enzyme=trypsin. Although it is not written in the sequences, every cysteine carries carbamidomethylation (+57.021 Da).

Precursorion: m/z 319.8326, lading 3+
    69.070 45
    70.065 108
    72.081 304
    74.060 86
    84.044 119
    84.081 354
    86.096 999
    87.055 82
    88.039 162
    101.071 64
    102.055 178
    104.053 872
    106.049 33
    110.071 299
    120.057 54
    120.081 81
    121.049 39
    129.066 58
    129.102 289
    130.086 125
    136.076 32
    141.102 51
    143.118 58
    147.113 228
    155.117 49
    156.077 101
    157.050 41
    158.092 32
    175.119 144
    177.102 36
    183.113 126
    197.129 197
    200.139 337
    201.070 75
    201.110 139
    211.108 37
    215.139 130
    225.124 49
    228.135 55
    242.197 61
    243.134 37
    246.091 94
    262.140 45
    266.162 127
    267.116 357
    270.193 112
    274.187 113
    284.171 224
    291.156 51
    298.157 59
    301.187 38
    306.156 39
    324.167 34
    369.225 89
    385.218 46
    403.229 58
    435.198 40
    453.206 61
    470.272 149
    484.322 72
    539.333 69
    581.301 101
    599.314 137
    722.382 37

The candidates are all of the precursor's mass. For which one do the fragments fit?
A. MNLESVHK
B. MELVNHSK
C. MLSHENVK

Pick A, MNLESVHK. Per candidate, the matched b and y ions number 6 for A, 2 for B and 2 for C.

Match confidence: very high
Peaks accounted for: imm. L/I at 86.096; imm. M at 104.053; imm. K-NH3 at 84.081; int. NL-CO at 200.139; imm. V at 72.081; imm. H at 110.071; y1-H2O at 129.102; y1 at 147.113; y2 at 284.171; imm. E at 102.055; y4 at 470.272; y5 at 599.314; int. LE-CO at 215.139; y2-H2O at 266.162; y1-NH3 at 130.086; imm. E-H2O at 84.044; y5-H2O at 581.301; b2 at 246.091; y1++ at 74.060; imm. N at 87.055; int. ESVH at 453.206; int. NL at 228.135; y5-H2O++ at 291.156; int. LE-H2O at 225.124; int. SVH-H2O at 306.156; int. LE at 243.134; int. SVH at 324.167